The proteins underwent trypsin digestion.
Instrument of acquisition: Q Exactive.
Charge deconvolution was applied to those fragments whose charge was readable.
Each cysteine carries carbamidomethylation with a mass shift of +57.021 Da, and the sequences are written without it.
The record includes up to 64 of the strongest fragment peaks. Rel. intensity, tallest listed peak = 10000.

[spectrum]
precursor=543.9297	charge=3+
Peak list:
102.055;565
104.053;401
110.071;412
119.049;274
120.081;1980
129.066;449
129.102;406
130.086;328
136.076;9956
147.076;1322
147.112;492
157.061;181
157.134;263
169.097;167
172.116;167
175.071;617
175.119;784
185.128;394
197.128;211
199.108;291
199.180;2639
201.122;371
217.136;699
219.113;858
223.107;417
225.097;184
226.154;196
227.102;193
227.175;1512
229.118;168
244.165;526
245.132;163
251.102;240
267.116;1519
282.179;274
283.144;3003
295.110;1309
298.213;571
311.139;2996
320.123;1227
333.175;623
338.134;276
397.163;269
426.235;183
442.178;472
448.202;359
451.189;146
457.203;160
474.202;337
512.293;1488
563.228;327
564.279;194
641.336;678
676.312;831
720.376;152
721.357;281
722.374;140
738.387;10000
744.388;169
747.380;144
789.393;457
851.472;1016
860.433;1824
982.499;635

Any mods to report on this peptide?
Modifications to report: none.

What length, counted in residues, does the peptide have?
It has 13 residues.

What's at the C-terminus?
Arginine (R).

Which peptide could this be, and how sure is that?
SSYFYMIPESHIR
Confidence: 99%

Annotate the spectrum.
mz,ion
175.12,y1
512.29,y4
641.34,y5
738.39,y6
851.47,y7
426.24,y7++
175.07,b2
338.13,b3
720.38,y6-H2O
721.36,y6-NH3
157.06,b2-H2O
320.12,b3-H2O
147.08,a2
199.11,internal-PE-CO
217.14,internal-MI-CO
223.11,internal-SY-CO
225.10,internal-SH
227.10,internal-PE
245.13,internal-MI
251.10,internal-SY
267.12,internal-YM-CO
283.14,internal-YF-CO
295.11,internal-YM
311.14,internal-YF
442.18,internal-FYM
451.19,internal-PESH
474.20,internal-YFY
564.28,internal-PESHI
102.06,imm(E)
104.05,imm(M)
110.07,imm(H)
120.08,imm(F)
136.08,imm(Y)

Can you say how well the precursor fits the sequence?
Taking 543.9292 as the calculated m/z, the error equals +1.0 ppm.

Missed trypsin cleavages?
No missed cleavages.